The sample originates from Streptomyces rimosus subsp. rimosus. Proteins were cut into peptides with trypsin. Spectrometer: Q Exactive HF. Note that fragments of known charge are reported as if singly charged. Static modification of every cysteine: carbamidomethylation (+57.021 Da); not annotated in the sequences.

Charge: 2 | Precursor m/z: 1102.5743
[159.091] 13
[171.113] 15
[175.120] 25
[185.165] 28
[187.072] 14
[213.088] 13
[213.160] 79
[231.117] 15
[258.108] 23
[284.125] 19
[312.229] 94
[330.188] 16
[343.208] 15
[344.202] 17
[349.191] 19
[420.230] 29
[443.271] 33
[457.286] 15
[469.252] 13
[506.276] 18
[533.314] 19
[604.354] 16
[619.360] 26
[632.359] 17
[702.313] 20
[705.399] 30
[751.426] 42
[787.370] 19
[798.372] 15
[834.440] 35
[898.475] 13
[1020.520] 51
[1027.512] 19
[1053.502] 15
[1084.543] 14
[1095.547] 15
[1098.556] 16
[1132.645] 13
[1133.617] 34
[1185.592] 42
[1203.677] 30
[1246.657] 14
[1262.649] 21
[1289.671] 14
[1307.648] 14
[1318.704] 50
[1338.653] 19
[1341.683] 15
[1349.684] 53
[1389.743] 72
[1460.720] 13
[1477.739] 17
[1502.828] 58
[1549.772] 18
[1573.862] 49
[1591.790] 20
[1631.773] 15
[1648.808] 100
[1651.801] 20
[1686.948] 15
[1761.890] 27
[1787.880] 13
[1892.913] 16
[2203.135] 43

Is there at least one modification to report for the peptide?
No modification to report.

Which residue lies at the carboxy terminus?
Residue: lysine (K).

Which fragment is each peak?
349.191: y3 +AMK
420.230: y4 +A
533.314: y5 +L
604.354: y6 +A
705.399: y7 +T
834.440: y8 +E
1020.520: y9 +W
1133.617: y10 +L
1262.649: y11 +E
1349.684: y12 +S
1477.739: y13 +Q
1591.790: y14 +N
1648.808: y15 +G
1761.890: y16 +L
213.160: b2 +IV
312.229: b3 +V
443.271: b4 +M
1460.720: y13-NH3
1631.773: y15-NH3
185.165: a2
171.113: internal LG
231.117: internal VM
330.188: internal VVM
344.202: internal VML
159.091: imm(W)

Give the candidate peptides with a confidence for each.
IVVMLGNQSELWETALAAMK [0.99]

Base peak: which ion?
Assignment for m/z 1648.808: y15, i.e. the last 15 residues (GNQSELWETALAAMK), charge 1+.

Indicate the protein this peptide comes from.
Acetyl-coenzyme A synthetase (acsA1, A0ABY3YVV4), residues 130 to 149.

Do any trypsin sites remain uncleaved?
None were missed.

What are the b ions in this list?
b2, b3 and b4.